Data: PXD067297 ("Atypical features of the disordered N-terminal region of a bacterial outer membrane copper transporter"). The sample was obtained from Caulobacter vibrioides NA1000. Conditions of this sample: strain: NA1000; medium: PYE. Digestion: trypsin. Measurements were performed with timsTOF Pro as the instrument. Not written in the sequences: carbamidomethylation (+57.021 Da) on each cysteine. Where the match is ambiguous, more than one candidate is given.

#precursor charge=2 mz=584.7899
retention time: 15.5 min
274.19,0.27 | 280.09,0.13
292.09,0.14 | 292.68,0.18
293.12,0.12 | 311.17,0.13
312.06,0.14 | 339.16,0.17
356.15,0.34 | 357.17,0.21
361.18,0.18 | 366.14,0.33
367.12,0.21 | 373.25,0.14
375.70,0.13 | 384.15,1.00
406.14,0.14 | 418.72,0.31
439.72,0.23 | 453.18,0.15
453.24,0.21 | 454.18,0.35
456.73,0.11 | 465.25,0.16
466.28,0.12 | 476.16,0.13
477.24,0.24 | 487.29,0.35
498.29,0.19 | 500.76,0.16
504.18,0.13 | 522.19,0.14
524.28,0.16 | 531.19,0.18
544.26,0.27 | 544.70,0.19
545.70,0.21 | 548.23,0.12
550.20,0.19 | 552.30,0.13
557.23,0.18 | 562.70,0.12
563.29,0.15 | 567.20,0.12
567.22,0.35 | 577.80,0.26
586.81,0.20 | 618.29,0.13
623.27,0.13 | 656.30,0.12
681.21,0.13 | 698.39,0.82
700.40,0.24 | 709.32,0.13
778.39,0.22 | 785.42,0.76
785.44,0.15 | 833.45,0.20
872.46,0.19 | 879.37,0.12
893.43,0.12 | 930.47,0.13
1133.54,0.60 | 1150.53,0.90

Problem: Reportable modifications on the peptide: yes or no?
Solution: Yep: cyclisation to pyroglutamate on the N-terminus.

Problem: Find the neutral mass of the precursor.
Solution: M = (m/z − 1.00728) × 2 = 1167.565 Da.

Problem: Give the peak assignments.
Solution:
- 274.19: y2 +VR
- 373.25: y3 +V
- 487.29: y4 +N
- 292.68: y5(2+) +P
- 698.39: y6 +N
- 785.42: y7 +S
- 872.46: y8 +S
- 465.25: y9(2+) +G
- 384.15: b4
- 456.73: y9-NH3(2+)
- 280.09: b3-NH3
- 366.14: b4-H2O
- 367.12: b4-NH3
- 453.18: b5-H2O
- 567.22: b6-H2O
- 311.17: int. PNV

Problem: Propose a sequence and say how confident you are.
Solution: (pyro)-QQGSSNPNVVR 99%